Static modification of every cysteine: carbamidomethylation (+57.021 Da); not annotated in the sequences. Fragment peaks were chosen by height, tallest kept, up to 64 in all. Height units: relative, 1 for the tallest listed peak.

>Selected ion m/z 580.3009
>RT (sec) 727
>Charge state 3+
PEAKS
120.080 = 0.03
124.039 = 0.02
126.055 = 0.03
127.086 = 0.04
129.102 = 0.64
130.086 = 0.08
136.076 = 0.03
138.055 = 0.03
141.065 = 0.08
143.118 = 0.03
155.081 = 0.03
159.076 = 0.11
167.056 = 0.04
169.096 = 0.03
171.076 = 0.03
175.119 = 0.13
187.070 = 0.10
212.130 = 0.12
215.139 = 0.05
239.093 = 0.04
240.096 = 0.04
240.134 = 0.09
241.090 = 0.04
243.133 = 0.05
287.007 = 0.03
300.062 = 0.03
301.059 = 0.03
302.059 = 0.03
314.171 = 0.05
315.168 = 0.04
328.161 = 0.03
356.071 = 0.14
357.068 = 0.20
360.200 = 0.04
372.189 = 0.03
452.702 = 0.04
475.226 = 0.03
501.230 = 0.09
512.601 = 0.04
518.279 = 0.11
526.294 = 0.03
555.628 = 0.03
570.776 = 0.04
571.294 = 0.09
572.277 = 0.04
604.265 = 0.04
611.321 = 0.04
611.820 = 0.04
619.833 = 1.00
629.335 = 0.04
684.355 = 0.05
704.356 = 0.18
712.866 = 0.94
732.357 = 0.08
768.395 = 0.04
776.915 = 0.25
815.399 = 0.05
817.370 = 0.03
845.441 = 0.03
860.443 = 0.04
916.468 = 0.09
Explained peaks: 175.119 -> y1, 629.335 -> y6, 815.399 -> y8, 619.833 -> y12^2+, 684.355 -> y13^2+, 712.866 -> y14^2+, 776.915 -> y15^2+, 518.279 -> y15^3+, 187.070 -> b2, 315.168 -> b3, 372.189 -> b4, 501.230 -> b5, 328.161 -> b7^2+, 768.395 -> b8, 611.321 -> y12-NH3^2+, 704.356 -> y14-NH3^2+, 159.076 -> a2, 127.086 -> int(PG-CO), 155.081 -> int(PG), 171.076 -> int(P[Oxidation]G), 215.139 -> int(EI-CO), 243.133 -> int(EI), 611.820 -> y12-NH3^2+ M+1
Putative IDs: {"GEKGEPGLRGEIGNP[Oxidation]GR": "likely"}

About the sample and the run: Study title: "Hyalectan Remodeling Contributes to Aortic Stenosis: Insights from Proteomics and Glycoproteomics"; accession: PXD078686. Source species: Homo sapiens. Conditions of this sample: material: aortic valve leaflet; extract: 4 M guanidine hydrochloride extract (core matrisome), deglycosylated. The digesting enzyme was trypsin. The peptide ions were fragmented by HCD; the mass spectrometer was Q Exactive HF.